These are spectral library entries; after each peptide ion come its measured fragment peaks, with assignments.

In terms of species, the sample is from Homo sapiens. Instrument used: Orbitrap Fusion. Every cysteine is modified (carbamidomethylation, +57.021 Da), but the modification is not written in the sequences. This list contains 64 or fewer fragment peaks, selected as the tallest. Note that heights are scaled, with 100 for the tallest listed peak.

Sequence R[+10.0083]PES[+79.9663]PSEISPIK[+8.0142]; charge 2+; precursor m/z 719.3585
136.060(100)
136.072(6)
137.056(3)
137.115(5) "y1-H2O"
138.464(3)
152.055(55)
153.039(5)
153.060(3)
155.126(7) "y1"
161.058(5)
182.263(2)
183.147(4)
192.074(12)
194.103(4)
198.082(3)
216.085(64)
217.085(6)
232.080(6)
248.136(3)
264.166(14) "b2"
296.113(5)
312.046(6)
365.260(14) "y3"
375.196(11) "b3-H2O"
412.035(6)
452.289(8) "y4"
462.227(10) "b4-H3PO4"
492.062(6)
501.271(5)
570.773(3)
660.843(4)
661.357(11)
669.850(8)
670.359(33) "precursor-H3PO4++"
679.371(7)
679.865(7)
710.347(7) "precursor-H2O++"
878.490(9) "y8"
888.433(3) "b8-H3PO4"
947.515(4) "y9-H3PO4"
957.462(4)
975.473(6) "b9-H3PO4"
1055.432(4) "b9-H2O"
1128.953(3)
How sure: 98%

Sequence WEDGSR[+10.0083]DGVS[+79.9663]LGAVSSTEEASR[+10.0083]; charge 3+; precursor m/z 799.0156
129.100(22)
130.063(6)
136.060(13)
136.074(7)
137.115(10)
143.116(7) "internal LG-CO"
147.111(7)
152.055(11)
159.089(30) "imm(W)"
170.058(9)
171.110(6) "internal LG"
175.117(5)
177.100(6)
185.125(8) "y1"
216.100(8)
262.115(10)
288.131(6) "a2"
299.099(8)
316.123(8) "b2"
343.192(7) "y3"
347.204(6)
472.233(9) "y4"
541.226(8) "b10-H3PO4++"
575.256(9)
583.770(7)
601.270(12) "y5"
612.276(6)
617.764(12)
626.274(14) "b12-H3PO4++"
647.795(8)
653.285(8)
661.798(14) "b13-H3PO4++"
702.315(18) "y6"
711.357(7)
716.336(6)
749.884(14)
760.028(11)
760.355(18)
766.029(52)
767.011(8)
789.348(37) "y7"
840.356(6)
858.365(9) "y8-H2O"
875.378(6)
876.376(100) "y8"
933.936(17) "y19-H3PO4++"
943.438(8)
944.428(10)
953.423(13)
975.444(30) "y9"
991.448(27) "y20-H3PO4++"
1009.463(6)
1009.961(8)
1012.423(7) "b9"
1046.474(15) "y10"
1046.959(6)
1055.974(11) "y21-H3PO4++"
1061.482(7)
1066.467(6)
1075.482(10)
1081.440(10) "b10-H3PO4"
1103.495(19) "y11"
1251.535(6) "b12-H3PO4"
1322.568(10) "b13-H3PO4"
How sure: 90%
Other contenders: WEDGS[+79.9663]R[+10.0083]DGVSLGAVSSTEEASR[+10.0083] [10%]

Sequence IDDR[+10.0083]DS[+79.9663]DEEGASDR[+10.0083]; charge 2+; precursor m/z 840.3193
128.554(2)
135.925(2)
136.061(6)
152.056(2)
154.676(2)
157.956(2)
162.574(2)
166.756(2)
167.102(2)
173.495(10)
185.126(20) "y1"
192.076(4)
195.660(2)
216.086(2)
300.153(2) "y2"
307.160(2)
350.842(2)
369.161(3)
458.219(2) "y4"
478.765(2)
515.244(8) "y5"
570.710(2)
581.215(2)
619.761(11) "y11-H3PO4++"
625.278(5) "b5"
640.425(2)
644.287(5) "y6"
668.265(3)
668.758(4) "y11++"
669.245(2)
676.773(7)
677.272(44) "y12-H3PO4++"
686.286(4)
686.779(3)
694.300(5) "b6-H3PO4"
717.259(3) "y12-H2O++"
725.763(3)
726.260(16) "y12++"
730.334(2)
748.782(9)
755.309(4) "y7-H2O"
773.327(14) "y7"
782.322(13)
790.825(17)
791.328(94) "precursor-H3PO4++"
791.828(100) "precursor-H3PO4++ M+1"
800.332(16)
800.834(17)
809.333(6) "b7-H3PO4"
827.344(3)
831.306(5) "precursor-H2O++"
888.351(5) "y8"
907.299(3) "b7"
957.380(5) "y9-H3PO4"
1055.391(3)
1067.422(3) "b9-H3PO4"
1072.399(4) "y10-H3PO4"
1134.747(2)
1170.410(3)
1397.509(2) "b13-H3PO4"
1398.533(3) "b13-H3PO4 M+1"
How sure: 99%

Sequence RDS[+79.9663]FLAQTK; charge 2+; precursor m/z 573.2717
129.102(30) "y1-H2O"
130.086(16) "y1-NH3"
136.061(99)
136.074(6)
137.058(6)
137.116(11)
147.113(22) "y1"
152.056(42)
155.128(7)
175.118(6)
185.128(5) "internal LA"
187.108(4)
192.076(10)
200.102(5) "internal AQ"
201.123(8)
216.087(38)
230.149(10) "y2-H2O"
232.083(7)
237.134(6)
248.160(33) "y2"
252.180(10)
272.135(15) "b2"
275.126(9)
341.156(11) "b3-H3PO4"
345.213(10)
357.184(4)
358.209(8) "y3-H2O"
359.192(8) "y3-NH3"
376.219(4) "y3"
431.700(4)
447.257(9) "y4"
460.244(4)
488.225(18) "b4-H3PO4"
503.238(4)
506.766(4)
515.272(16)
516.263(8)
524.283(100) "precursor-H3PO4++"
525.738(4)
533.289(27)
564.269(6) "precursor-H2O++"
564.753(5) "precursor-NH3++"
601.310(14) "b5-H3PO4"
644.350(5)
654.334(4)
671.286(9) "a5"
672.346(19) "b6-H3PO4"
689.372(6)
699.288(18) "b5"
707.404(5) "y6"
741.337(4)
770.326(15) "b6"
772.409(9)
776.435(4) "y7-H3PO4"
782.389(4)
784.388(4)
799.440(4)
800.404(23) "b7-H3PO4"
818.415(4)
854.426(4)
883.446(6)
898.383(16) "b7"
901.453(6) "b8-H3PO4"
919.465(5)
How sure: 99%